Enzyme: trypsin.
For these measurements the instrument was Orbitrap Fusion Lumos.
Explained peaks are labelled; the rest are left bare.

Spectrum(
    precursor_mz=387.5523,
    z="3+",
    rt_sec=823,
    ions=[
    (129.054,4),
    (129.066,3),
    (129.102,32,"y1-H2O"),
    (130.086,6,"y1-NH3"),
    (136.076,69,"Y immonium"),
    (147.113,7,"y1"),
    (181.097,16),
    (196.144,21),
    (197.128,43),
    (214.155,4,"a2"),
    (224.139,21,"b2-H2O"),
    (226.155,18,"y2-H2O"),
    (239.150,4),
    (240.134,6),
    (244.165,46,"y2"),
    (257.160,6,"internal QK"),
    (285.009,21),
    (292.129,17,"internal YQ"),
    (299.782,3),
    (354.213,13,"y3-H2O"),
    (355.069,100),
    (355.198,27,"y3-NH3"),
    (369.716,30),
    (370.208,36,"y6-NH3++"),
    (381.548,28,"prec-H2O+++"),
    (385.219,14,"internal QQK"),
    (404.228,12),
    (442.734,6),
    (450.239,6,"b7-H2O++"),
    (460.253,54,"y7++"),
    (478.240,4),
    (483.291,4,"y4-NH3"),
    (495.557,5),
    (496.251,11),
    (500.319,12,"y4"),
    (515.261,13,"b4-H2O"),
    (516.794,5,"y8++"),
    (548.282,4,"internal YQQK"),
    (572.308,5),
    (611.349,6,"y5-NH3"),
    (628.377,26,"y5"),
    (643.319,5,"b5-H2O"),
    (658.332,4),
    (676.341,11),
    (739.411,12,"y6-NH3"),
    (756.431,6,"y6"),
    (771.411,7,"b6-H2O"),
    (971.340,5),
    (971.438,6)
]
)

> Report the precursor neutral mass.
Using (m/z − 1.00728) × 3, the mass is 1159.635 Da.

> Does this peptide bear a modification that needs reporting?
The answer is no.

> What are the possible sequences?
QLYQQKQPK 99%

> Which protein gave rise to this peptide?
Uncharacterized protein (SS50377_17735, V6LE19), residues 882 to 890.

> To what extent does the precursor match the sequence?
The computed m/z is 387.5523; the error is therefore +0.1 ppm.